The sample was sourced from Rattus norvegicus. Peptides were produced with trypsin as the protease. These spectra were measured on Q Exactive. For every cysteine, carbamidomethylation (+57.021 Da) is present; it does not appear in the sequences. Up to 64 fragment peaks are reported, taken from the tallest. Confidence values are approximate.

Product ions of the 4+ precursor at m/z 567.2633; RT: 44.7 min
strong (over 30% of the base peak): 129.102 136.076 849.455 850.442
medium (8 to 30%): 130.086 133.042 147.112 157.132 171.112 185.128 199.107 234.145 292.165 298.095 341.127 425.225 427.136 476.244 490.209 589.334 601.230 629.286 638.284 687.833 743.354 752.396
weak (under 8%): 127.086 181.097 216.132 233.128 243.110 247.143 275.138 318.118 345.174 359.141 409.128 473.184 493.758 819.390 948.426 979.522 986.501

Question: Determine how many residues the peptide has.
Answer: It has 18 residues.

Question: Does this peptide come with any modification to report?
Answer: No, nothing to report.

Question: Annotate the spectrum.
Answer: 147.112 -> y1+ | 234.145 -> y2+ | 476.244 -> y4+ | 589.334 -> y5+ | 752.396 -> y6+ | 849.455 -> y7+ | 425.225 -> y7++ | 986.501 -> y8+ | 493.758 -> y8++ | 638.284 -> y10++ | 687.833 -> y11++ | 292.165 -> b2+ | 129.102 -> y1-H2O+ | 130.086 -> y1-NH3+ | 216.132 -> y2-H2O+ | 345.174 -> y3-NH3+ | 629.286 -> y10-H2O++ | 743.354 -> y12-NH3++ | 275.138 -> b2-NH3+ | 171.112 -> PT-CO internal | 181.097 -> PT-H2O internal | 199.107 -> PT internal | 243.110 -> NQ internal | 298.095 -> CH internal | 341.127 -> PTC-H2O internal | 359.141 -> PTC internal | 409.128 -> ECH-H2O internal | 427.136 -> ECH internal | 473.184 -> PTCN internal | 133.042 -> Imm-C(cam) | 136.076 -> Imm-Y

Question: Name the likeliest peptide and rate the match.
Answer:
1) YKPTCNQVECHPYLNQSK	0.99

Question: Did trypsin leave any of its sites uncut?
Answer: It has none.